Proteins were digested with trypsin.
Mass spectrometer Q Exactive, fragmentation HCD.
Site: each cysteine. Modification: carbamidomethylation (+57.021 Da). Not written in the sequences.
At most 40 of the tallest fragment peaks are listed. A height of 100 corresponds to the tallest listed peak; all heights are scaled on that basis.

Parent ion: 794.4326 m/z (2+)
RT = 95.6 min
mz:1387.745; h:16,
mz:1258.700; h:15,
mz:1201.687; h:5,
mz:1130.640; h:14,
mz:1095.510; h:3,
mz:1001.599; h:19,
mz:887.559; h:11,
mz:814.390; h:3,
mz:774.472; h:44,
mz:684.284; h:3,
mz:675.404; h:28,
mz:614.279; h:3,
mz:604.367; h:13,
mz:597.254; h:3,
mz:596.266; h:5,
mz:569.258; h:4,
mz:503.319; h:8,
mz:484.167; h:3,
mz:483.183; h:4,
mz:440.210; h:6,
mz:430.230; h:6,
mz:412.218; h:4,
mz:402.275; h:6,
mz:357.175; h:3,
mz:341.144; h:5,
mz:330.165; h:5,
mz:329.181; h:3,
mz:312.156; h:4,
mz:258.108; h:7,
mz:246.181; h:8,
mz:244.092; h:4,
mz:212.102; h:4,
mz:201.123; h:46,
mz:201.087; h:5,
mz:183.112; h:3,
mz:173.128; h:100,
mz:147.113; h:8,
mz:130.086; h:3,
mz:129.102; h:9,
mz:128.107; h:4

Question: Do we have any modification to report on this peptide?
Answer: No reportable modification.

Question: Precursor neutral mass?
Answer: 1586.851 Da, which is the difference m/z − 1.00728 multiplied by 2.

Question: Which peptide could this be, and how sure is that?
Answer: TVEGAENIVATTGVVK (very high, 99%)

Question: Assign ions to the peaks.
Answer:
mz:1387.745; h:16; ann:y14,
mz:1258.700; h:15; ann:y13,
mz:1201.687; h:5; ann:y12,
mz:1130.640; h:14; ann:y11,
mz:1095.510; h:3; ann:?,
mz:1001.599; h:19; ann:y10,
mz:887.559; h:11; ann:y9,
mz:814.390; h:3; ann:b8,
mz:774.472; h:44; ann:y8,
mz:684.284; h:3; ann:b7-NH3,
mz:675.404; h:28; ann:y7,
mz:614.279; h:3; ann:?,
mz:604.367; h:13; ann:y6,
mz:597.254; h:3; ann:?,
mz:596.266; h:5; ann:?,
mz:569.258; h:4; ann:b6-H2O,
mz:503.319; h:8; ann:y5,
mz:484.167; h:3; ann:?,
mz:483.183; h:4; ann:?,
mz:440.210; h:6; ann:b5-H2O,
mz:430.230; h:6; ann:?,
mz:412.218; h:4; ann:?,
mz:402.275; h:6; ann:y4,
mz:357.175; h:3; ann:internal ENI,
mz:341.144; h:5; ann:?,
mz:330.165; h:5; ann:b3,
mz:329.181; h:3; ann:?,
mz:312.156; h:4; ann:b3-H2O,
mz:258.108; h:7; ann:internal EGA,
mz:246.181; h:8; ann:y2,
mz:244.092; h:4; ann:internal EN,
mz:212.102; h:4; ann:?,
mz:201.123; h:46; ann:b2,
mz:201.087; h:5; ann:internal AE,
mz:183.112; h:3; ann:b2-H2O,
mz:173.128; h:100; ann:a2,
mz:147.113; h:8; ann:y1,
mz:130.086; h:3; ann:y1-NH3,
mz:129.102; h:9; ann:y1-H2O,
mz:128.107; h:4; ann:?

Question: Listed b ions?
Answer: b2, b3 and b8.

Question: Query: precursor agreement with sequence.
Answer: The theoretical m/z is 794.4331, which gives an error of -0.6 ppm.